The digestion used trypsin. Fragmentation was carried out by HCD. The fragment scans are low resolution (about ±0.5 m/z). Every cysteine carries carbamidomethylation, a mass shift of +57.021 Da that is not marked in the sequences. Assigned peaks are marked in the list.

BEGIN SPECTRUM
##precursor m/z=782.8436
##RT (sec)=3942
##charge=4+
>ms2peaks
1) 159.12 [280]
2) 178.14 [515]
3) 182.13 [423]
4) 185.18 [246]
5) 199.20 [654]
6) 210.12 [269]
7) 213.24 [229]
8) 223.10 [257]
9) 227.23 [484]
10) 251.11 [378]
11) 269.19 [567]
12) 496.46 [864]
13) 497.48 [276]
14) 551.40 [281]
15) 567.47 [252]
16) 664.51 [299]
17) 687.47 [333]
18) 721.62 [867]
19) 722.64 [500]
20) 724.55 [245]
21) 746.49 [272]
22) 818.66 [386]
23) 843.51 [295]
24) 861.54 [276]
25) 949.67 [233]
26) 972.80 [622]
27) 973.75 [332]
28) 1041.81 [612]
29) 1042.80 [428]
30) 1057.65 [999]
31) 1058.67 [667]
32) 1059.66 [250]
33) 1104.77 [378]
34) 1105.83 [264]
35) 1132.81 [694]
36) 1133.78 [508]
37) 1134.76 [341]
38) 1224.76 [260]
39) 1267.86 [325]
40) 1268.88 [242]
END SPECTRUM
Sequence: no reliable match